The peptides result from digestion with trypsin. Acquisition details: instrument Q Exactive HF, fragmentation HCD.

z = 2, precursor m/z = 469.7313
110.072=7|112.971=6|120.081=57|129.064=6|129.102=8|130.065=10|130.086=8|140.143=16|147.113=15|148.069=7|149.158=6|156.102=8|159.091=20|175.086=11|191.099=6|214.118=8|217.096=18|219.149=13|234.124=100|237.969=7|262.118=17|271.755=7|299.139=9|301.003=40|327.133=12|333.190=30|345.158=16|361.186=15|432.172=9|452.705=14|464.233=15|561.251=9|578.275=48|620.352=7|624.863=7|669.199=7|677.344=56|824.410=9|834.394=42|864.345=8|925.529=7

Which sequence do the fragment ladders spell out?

The precursor's neutral mass is 937.448 Da, given m/z 469.7313 and charge 2+.

Stepping through the y ions from the C-terminus, beginning from water plus a proton (19.018):
y1 147.113: +128.095 = K
y2 333.190: +186.077 = W
y3 464.233: +131.043 = M
y4 578.275: +114.042 = N
y5 677.344: +99.069 = V
y6 824.410: +147.066 = F
Beyond the last y ion, up to the whole peptide (MH+): 114.05 = N

Here is the b series, read from the N-terminus and starting from a proton (1.007):
b2 262.118: +261.111 = a gap (could be F + N, in either order)
b3 361.186: +99.068 = V

Answer: the peptide is NFVNMWK, with calculated mass 937.448 Da.

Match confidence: high, 99%
Annotated peaks:
- 147.11: y1
- 333.19: y2
- 464.23: y3
- 578.28: y4
- 677.34: y5
- 824.41: y6
- 262.12: b2
- 361.19: b3
- 129.10: y1-H2O
- 130.09: y1-NH3
- 561.25: y4-NH3
- 234.12: a2
- 214.12: internal VN
- 345.16: internal VNM
- 432.17: internal NMW
- 120.08: F immonium
- 159.09: W immonium